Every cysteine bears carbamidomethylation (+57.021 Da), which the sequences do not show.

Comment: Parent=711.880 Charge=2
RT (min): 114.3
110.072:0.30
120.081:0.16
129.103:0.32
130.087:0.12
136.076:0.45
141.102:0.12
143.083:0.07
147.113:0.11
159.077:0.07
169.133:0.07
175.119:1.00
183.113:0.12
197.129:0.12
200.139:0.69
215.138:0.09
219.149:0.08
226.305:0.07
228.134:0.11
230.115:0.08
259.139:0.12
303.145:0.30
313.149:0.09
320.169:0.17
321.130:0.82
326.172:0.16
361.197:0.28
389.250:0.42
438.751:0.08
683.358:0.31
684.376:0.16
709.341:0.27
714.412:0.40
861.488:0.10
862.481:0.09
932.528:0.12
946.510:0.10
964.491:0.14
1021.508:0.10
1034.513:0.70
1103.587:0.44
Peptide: YRGNAFPVEITR
Estimated probability: 99%
Modifications: none; Calculated monoisotopic mass: 1421.7415 Da; Share of listed intensity explained: 53%; Bonds covered: 6 of 11; Protein: DNA polymerase epsilon catalytic subunit A (POLE, Q07864); Location: 248-259; Species: Homo sapiens; Neutral mass: 1421.745 Da
Fragment matches: 120.081 is Imm-F; 136.076 is Imm-Y; 169.133 is int(PV-28); 175.119 is y1; 197.129 is int(PV); 215.138 is int(IT); 259.139 is y2-17; 303.145 is b2-17; 320.169 is b2; 326.172 is int(PVE); 389.250 is y3; 709.341 is b6; 714.412 is y6; 861.488 is y7; 932.528 is y8; 1034.513 is b9; 1103.587 is y10

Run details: Sample species: Homo sapiens. Recorded for this sample: strain: HEK293T; material: cells; method: Q Exactive, data-dependent MS/MS. The proteins had been digested by trypsin. Tandem mass spectra were obtained by HCD.